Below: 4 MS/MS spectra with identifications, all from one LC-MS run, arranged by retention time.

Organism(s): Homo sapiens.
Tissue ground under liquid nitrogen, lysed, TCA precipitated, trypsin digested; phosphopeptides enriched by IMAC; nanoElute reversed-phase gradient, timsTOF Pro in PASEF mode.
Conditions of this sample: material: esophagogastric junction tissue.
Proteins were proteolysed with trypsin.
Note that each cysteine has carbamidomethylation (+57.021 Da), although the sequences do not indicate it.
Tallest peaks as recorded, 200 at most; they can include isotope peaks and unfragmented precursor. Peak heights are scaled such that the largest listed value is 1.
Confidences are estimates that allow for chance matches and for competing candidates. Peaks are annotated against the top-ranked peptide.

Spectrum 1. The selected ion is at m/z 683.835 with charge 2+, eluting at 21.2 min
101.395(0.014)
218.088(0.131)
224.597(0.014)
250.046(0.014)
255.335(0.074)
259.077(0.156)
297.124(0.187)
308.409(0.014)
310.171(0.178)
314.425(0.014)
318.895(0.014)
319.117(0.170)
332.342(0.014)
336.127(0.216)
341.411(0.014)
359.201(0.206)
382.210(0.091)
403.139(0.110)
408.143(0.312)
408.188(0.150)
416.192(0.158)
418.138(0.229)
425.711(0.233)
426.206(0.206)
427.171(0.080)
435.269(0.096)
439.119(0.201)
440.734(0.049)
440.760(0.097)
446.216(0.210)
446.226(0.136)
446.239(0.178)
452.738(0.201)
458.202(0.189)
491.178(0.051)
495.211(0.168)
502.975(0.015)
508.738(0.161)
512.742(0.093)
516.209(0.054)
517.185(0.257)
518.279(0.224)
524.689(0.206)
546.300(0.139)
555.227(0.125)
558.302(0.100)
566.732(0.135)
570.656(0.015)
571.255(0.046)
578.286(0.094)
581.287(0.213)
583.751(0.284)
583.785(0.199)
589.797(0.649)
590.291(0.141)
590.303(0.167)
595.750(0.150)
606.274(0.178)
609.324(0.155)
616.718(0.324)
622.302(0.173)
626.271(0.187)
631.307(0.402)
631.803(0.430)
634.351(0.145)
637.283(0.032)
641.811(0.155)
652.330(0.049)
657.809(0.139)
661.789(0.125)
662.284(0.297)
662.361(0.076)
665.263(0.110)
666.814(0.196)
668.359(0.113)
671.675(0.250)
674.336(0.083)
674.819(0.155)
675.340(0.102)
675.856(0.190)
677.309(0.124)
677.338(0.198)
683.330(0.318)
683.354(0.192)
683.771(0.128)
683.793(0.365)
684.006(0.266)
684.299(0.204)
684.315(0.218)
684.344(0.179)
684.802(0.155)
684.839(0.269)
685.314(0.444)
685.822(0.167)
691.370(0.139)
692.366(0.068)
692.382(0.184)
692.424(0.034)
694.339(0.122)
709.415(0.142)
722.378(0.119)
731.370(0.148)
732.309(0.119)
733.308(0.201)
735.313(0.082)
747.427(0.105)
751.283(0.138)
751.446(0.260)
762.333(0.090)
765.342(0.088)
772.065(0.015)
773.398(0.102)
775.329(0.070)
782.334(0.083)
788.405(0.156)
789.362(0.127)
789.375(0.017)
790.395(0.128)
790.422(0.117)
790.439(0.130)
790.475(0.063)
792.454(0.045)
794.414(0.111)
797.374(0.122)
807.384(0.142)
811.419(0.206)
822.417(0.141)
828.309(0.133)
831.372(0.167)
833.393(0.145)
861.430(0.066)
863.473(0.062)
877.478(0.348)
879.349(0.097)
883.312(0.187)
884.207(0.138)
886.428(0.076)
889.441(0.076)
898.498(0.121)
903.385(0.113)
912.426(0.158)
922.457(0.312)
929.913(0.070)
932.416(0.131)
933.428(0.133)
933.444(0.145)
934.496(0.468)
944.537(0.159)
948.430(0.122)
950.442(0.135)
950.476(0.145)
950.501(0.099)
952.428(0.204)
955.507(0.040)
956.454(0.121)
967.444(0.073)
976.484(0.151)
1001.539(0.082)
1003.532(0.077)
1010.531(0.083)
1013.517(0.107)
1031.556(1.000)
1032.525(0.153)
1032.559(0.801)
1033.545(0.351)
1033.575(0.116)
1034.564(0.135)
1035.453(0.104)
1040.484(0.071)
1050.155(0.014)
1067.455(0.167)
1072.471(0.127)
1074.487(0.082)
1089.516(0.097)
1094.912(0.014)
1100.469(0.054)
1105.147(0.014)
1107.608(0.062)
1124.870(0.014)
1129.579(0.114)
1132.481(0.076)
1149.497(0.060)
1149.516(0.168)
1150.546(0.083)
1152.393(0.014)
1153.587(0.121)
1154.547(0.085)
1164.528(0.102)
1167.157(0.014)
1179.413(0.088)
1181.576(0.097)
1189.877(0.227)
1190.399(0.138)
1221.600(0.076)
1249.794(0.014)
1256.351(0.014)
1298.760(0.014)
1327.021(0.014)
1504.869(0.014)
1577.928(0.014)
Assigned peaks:
  310.171 y2
  336.127 b3
  581.287 y11-NH3²⁺
  589.797 y11²⁺
  590.303 y11²⁺ isotope
  631.307 y12-H2O²⁺
  631.803 y12-NH3²⁺
  634.351 y5
  674.336 y6-NH3
  674.819 precursor-H2O²⁺
  691.370 y6
  733.308 b8
  790.439 y7
  877.478 y8
  934.496 y9
  1013.517 y10-H2O
  1031.556 y10
  1032.559 y10 isotope
  1040.484 b11-NH3
Best hit: STM[+15.9949]PGSVGPQVYK
Estimated confidence: high
PTMs: oxidation on M3 | Protein: Delta-sarcoglycan (SGCD, Q92629)
Looks chimeric with: VVVHQETEIADE, 2+, precursor 684.83. Ions: b4 435.269, b6 692.366, b8 922.457, b11 1221.600

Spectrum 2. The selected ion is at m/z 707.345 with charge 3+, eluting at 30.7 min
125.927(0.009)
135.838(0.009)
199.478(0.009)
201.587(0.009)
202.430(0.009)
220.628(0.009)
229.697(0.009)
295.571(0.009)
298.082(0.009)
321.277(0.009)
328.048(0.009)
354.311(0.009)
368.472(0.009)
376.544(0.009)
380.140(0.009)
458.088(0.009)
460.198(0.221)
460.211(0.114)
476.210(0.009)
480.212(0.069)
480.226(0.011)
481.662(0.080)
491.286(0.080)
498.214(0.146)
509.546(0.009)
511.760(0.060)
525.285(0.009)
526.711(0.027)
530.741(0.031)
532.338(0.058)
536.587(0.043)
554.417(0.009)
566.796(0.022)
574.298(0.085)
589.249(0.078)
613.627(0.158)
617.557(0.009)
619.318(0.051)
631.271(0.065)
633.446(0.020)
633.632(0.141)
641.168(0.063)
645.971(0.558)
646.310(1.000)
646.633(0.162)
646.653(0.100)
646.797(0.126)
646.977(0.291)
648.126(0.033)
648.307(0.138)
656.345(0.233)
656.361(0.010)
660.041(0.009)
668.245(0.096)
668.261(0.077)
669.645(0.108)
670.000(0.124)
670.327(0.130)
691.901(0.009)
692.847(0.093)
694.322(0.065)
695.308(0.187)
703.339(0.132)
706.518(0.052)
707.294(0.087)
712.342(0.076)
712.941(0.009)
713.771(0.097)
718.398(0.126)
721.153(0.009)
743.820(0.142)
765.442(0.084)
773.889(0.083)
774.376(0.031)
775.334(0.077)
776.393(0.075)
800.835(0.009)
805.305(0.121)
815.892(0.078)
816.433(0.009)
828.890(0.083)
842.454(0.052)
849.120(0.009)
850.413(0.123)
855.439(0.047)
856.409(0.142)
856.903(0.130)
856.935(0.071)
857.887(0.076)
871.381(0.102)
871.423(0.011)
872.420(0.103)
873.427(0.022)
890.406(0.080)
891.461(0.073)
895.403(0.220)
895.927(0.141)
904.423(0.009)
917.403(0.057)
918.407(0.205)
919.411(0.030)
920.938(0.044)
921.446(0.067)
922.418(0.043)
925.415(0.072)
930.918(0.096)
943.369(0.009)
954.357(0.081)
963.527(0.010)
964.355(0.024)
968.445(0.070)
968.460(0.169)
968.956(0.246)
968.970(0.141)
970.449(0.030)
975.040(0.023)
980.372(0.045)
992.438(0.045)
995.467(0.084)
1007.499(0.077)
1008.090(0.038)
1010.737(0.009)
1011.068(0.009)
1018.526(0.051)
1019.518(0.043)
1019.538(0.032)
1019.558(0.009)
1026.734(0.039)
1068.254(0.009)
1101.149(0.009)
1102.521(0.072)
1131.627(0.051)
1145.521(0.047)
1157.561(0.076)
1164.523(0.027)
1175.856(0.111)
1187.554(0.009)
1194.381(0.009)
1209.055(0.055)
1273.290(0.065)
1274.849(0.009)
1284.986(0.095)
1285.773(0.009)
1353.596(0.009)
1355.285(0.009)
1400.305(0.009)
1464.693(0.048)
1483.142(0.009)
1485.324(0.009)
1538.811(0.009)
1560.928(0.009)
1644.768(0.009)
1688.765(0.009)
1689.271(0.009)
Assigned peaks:
  574.298 b5
  613.627 y14³⁺
  656.345 y5
  773.889 y12²⁺
  776.393 y6-NH3
  968.460 y15²⁺
  968.956 y15²⁺ isotope
  995.467 y16-NH3²⁺
  1018.526 y8
  1019.538 y8 isotope
  1102.521 b9
  1131.627 y9
  1464.693 b12
  1688.765 b14
Best hit: IAPEYYDHLPQHHSWVK
Estimated confidence: fairly high
PTMs: none | Protein: Sphingolipid delta(4)-desaturase/C4-monooxygenase DES2 (DEGS2, Q6QHC5)

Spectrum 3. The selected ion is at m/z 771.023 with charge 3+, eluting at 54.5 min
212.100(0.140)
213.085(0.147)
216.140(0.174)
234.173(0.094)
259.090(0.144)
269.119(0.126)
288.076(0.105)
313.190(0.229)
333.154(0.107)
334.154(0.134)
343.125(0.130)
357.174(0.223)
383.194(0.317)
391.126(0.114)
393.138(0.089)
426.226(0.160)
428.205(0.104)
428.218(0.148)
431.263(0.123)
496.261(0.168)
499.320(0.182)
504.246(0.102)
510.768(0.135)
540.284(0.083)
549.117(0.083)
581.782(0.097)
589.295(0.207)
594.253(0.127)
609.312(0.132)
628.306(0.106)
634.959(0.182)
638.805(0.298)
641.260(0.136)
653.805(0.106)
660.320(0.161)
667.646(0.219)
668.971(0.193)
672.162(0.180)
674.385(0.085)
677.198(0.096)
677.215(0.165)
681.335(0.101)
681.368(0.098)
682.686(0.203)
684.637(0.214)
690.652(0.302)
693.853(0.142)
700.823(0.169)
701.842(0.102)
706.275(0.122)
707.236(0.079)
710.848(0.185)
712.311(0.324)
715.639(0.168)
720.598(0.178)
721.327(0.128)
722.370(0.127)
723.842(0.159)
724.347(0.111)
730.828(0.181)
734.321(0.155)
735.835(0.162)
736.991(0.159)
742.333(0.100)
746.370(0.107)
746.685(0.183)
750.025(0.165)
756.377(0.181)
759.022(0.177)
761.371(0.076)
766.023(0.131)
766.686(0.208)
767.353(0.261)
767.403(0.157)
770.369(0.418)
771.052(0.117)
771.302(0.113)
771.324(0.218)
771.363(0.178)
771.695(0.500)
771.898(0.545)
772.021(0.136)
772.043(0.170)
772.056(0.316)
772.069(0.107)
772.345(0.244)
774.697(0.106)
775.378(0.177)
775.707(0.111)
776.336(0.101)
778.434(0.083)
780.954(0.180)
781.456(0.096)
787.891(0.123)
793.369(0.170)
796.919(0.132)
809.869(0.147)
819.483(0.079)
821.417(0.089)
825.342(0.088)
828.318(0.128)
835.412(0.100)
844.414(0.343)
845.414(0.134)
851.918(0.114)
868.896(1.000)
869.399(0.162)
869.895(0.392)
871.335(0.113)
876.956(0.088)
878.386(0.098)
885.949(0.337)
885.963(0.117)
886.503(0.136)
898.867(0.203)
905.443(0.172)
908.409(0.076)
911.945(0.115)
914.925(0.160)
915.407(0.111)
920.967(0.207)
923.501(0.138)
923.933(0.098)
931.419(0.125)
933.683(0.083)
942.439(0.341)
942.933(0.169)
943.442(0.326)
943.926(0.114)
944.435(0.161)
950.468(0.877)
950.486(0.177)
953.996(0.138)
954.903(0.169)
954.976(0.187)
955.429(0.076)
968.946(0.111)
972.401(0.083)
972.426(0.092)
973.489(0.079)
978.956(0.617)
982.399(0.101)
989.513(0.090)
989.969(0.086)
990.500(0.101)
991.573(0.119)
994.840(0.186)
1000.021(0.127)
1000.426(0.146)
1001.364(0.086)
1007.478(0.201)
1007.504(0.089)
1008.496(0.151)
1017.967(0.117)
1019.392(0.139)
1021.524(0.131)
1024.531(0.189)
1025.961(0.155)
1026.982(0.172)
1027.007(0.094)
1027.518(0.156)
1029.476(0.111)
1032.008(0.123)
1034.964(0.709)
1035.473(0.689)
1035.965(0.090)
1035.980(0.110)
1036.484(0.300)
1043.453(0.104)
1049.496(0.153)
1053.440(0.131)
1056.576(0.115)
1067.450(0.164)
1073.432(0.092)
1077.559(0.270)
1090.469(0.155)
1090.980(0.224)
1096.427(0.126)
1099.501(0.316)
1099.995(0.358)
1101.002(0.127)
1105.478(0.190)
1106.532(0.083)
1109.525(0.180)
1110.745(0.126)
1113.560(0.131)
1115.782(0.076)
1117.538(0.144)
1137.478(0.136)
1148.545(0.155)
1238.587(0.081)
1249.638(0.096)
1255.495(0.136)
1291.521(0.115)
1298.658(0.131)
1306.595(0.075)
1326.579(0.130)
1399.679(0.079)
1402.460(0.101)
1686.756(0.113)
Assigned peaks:
  357.174 b3
  428.218 b4
  504.246 y7²⁺
  721.327 b6-NH3
  734.321 b12²⁺
  844.414 y6
  845.414 y6 isotope
  868.896 y13²⁺
  869.399 y13²⁺ isotope
  942.439 y14²⁺
  942.933 y14²⁺ isotope
  943.442 y14²⁺ 2nd isotope
  968.946 y15-H2O²⁺
  1007.478 y7
  1025.961 y16-H2O²⁺
  1034.964 y16²⁺
  1035.473 y16²⁺ isotope
  1035.965 y16²⁺ 2nd isotope
  1035.980 y16²⁺ 2nd isotope
  1090.469 y17-H2O²⁺
  1090.980 y17-H2O²⁺ isotope
  1099.501 y17²⁺
  1099.995 y17²⁺ isotope
Best hit: LENAFYEHAQTYYYTEIR
Estimated confidence: fairly high
PTMs: none | Protein: Trafficking protein particle complex subunit 11 (TRAPPC11, Q7Z392)

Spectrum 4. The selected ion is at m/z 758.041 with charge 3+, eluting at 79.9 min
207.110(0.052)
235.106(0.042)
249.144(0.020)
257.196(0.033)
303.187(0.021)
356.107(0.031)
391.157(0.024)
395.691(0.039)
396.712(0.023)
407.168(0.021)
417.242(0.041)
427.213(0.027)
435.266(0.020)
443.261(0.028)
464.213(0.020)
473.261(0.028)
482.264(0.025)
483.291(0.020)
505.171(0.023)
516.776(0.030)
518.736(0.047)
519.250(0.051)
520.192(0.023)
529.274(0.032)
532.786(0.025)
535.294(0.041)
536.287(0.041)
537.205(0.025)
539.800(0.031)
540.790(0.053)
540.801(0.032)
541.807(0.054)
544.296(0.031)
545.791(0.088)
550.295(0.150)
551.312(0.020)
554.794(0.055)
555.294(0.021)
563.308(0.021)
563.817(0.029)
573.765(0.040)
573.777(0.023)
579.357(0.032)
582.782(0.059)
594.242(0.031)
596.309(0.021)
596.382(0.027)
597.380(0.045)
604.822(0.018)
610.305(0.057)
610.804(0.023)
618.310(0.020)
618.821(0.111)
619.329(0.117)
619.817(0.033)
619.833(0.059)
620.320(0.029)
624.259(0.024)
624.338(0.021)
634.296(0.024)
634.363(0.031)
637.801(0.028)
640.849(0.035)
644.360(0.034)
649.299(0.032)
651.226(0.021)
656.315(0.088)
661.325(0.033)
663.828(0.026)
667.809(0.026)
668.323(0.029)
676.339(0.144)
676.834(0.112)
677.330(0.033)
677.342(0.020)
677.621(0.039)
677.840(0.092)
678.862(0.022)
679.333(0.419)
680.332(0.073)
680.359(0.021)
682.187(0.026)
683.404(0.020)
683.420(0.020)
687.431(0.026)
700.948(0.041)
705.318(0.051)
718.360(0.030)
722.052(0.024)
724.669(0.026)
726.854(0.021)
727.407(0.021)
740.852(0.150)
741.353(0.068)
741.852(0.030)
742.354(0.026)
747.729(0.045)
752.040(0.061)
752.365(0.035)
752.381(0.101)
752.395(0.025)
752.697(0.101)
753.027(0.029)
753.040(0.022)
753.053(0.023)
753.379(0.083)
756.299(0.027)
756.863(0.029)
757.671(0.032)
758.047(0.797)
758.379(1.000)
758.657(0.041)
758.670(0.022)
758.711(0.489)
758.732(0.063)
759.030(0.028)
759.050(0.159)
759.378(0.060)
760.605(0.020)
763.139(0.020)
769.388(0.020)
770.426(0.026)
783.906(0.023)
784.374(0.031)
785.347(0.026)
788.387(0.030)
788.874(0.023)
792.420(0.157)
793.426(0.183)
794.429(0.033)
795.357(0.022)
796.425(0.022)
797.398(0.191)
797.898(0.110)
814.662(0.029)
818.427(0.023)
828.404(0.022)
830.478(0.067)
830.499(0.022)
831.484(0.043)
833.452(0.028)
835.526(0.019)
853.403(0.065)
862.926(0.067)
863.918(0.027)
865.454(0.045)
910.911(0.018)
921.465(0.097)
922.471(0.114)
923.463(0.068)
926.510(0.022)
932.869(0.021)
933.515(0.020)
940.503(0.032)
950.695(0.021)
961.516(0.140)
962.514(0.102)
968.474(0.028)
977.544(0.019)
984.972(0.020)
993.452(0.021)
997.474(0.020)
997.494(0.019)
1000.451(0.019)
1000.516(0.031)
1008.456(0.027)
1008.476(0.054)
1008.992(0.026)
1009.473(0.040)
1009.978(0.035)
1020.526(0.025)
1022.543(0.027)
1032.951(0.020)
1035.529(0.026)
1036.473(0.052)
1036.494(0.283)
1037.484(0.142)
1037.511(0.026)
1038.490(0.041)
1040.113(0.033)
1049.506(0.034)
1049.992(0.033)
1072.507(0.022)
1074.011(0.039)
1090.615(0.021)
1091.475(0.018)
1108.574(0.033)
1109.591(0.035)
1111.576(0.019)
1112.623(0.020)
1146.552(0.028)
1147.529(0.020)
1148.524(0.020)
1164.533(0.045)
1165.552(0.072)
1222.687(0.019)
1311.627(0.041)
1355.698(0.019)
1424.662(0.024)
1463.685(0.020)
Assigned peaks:
  235.106 int SF
  257.196 b2
  391.157 int FQD
  396.712 y6²⁺
  435.266 y3
  483.291 b4
  545.791 b9-H2O²⁺
  550.295 y4
  554.794 b9²⁺
  555.294 b9²⁺ isotope
  573.765 y9-H2O²⁺
  579.357 b5-NH3
  582.782 y9²⁺
  596.382 b5
  610.305 b10-NH3²⁺
  610.804 b10-NH3²⁺ isotope
  618.821 b10²⁺
  656.315 y10²⁺
  661.325 y5-H2O
  676.339 b11²⁺
  676.834 b11²⁺ isotope
  677.342 b11²⁺ 2nd isotope
  679.333 y5
  680.332 y5 isotope
  683.404 b6
  740.852 b12²⁺
  741.353 b12²⁺ isotope
  741.852 b12²⁺ 2nd isotope
  742.354 b12²⁺ 3rd isotope
  752.040 precursor-H2O³⁺
  752.381 precursor-NH3³⁺
  758.047 precursor³⁺
  758.379 precursor³⁺ isotope
  758.711 precursor³⁺ 2nd isotope
  759.050 precursor³⁺ 3rd isotope
  788.387 b13-H2O²⁺
  788.874 b13-NH3²⁺
  792.420 y6
  795.357 y12²⁺
  797.398 b13²⁺
  797.898 b13²⁺ isotope
  830.478 b7
  831.484 b7 isotope
  853.403 b14-NH3²⁺
  910.911 b15-NH3²⁺
  921.465 y7
  922.471 y7 isotope
  933.515 a8
  961.516 b8
  962.514 b8 isotope
  1008.476 y16²⁺
  1036.494 y8
  1049.506 b17²⁺
  1072.507 y17²⁺
  1108.574 b9
  1146.552 y9-H2O
  1147.529 y9-NH3
  1148.524 y9-NH3 isotope
  1164.533 y9
  1311.627 y10
  1424.662 y11-H2O
  1463.685 b12-NH3
Best hit: KKPEISFMFQDEIEDFLR
Estimated confidence: high
PTMs: none | Protein: E3 UFM1-protein ligase 1 (UFL1, O94874)